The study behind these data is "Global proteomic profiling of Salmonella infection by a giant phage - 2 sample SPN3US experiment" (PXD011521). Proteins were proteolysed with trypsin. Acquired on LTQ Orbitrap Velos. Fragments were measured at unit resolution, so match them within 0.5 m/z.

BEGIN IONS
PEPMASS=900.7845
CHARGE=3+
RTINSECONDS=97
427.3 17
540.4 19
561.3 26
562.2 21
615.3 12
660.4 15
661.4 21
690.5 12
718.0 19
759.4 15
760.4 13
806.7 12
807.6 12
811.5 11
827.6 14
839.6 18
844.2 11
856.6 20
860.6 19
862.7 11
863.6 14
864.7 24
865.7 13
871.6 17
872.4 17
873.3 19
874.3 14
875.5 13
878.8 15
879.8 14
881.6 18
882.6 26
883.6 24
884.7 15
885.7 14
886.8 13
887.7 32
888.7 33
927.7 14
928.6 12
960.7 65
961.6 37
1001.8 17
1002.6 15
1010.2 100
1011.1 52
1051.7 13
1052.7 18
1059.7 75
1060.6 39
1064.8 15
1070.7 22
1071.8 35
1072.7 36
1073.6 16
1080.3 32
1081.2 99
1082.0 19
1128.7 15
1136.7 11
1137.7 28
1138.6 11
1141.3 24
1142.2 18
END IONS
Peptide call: AIELLGTM(diox)QGGYNIHPLIDALDDAK
Estimated confidence: 0.65
Competing matches: -
Measured neutral mass: 2699.332 Da
Peak assignments: [(561.3, "y5"), (860.6, "y8"), (718.0, "y13(2+)"), (856.6, "y16(2+)"), (1081.2, "y20(2+)"), (1137.7, "y21(2+)"), (427.3, "b4"), (540.4, "b5"), (864.7, "b16(2+)"), (1052.7, "y19(2+) or y10-H2O"), (1070.7, "y10 or b20(2+)")]